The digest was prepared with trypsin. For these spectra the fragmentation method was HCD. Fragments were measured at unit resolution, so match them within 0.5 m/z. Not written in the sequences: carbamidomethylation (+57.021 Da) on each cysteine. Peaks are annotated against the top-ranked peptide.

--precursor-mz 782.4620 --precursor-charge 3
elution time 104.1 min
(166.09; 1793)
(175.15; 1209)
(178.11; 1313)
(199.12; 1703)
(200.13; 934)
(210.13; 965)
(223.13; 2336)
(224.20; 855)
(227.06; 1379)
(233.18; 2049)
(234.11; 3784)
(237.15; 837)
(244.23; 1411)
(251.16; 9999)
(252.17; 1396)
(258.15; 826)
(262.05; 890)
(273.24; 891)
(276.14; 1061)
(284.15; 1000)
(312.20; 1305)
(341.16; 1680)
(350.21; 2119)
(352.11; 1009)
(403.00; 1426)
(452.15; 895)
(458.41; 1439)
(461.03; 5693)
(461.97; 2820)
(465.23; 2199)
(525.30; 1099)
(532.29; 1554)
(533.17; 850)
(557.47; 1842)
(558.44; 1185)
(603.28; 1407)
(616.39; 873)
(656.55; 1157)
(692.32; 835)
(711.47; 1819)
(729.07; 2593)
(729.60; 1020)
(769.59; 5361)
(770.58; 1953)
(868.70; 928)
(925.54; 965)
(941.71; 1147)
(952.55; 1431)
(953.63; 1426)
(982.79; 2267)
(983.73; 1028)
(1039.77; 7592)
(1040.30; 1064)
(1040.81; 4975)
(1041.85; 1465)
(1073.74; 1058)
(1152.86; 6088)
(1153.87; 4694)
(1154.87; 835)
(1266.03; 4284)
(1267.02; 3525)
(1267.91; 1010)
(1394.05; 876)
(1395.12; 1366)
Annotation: y1 at 175.15, a2 at 223.13, b2-H2O or b4 2+ at 233.18, b2 at 251.16, b3 at 350.21, y4 at 458.41, b4 at 465.23, y5 at 557.47, y6 at 656.55, y7 at 769.59, y7 isotope at 770.58, y8 at 868.70, b8 at 952.55, y9 at 982.79, y9 isotope at 983.73, y10 at 1039.77, y11 at 1152.86, y11 isotope at 1153.87, y12 at 1266.03, y12 isotope at 1267.02, y13 at 1394.05
Sequences that fit:
  LHVDPENFKLLGNVLVVVLAR (secure)
PTMs: none
Elemental formula: C109H181N29O28
Monoisotopic mass: 2344.3631 Da
Precursor mass error: +0.5 ppm
Cleavages seen: 14 of 20
Precursor neutral mass: 2344.364 Da
Order not fixed by the main ion series: L1-H2, P5-F8, V18-A20